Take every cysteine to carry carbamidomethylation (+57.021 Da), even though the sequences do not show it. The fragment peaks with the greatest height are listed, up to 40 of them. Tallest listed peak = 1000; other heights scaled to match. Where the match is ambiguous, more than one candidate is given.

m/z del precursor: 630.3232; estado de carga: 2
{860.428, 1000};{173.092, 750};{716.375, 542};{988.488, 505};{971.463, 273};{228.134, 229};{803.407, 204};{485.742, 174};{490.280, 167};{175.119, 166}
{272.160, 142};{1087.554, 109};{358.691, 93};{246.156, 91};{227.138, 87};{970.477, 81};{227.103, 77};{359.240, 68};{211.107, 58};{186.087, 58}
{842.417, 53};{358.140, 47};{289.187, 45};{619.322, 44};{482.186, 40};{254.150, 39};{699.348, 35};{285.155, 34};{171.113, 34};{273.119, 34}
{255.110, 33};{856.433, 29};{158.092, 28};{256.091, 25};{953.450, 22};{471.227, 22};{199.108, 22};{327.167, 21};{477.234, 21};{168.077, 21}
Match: TAVQGSPEMLAR (confident)
Modifications: none; Chemical formula: C52H90N16O18S; Calculated mass: 1258.6340 Da; Precursor mass error: -1.7 ppm; Intensity explained: 93%; Bond coverage: 10 of 11; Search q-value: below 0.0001; Order not fixed by the main ion series: T1-A2
Fragment annotation:
{860.428, 1000} [y8];{173.092, 750} [b2];{716.375, 542} [y6];{988.488, 505} [y9];{971.463, 273} [y9-NH3];{228.134, 229} [int. VQ];{803.407, 204} [y7];{485.742, 174} [y9-H2O²⁺];{490.280, 167} [y4];{175.119, 166} [y1]
{272.160, 142} [b3];{1087.554, 109} [y10];{358.691, 93} [y6²⁺];{246.156, 91} [y2];{227.138, 87} [none];{970.477, 81} [y9-H2O];{227.103, 77} [int. PE];{359.240, 68} [y3];{211.107, 58} [none];{186.087, 58} [int. QG]
{842.417, 53} [y8-H2O];{358.140, 47} [int. PEM];{289.187, 45} [none];{619.322, 44} [y5];{482.186, 40} [none];{254.150, 39} [b3-H2O];{699.348, 35} [y6-NH3];{285.155, 34} [int. VQG];{171.113, 34} [int. AV];{273.119, 34} [int. QGS]
{255.110, 33} [int. QGS-H2O];{856.433, 29} [none];{158.092, 28} [y1-NH3];{256.091, 25} [none];{953.450, 22} [none];{471.227, 22} [int. PEML];{199.108, 22} [int. PE-CO];{327.167, 21} [none];{477.234, 21} [none];{168.077, 21} [none]

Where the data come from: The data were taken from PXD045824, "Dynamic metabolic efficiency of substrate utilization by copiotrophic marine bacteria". The study's record names Alteromonas macleodii and Ruegeria pomeroyi DSS-3. Protein digestion was performed with trypsin. The peptides were measured on Orbitrap Fusion.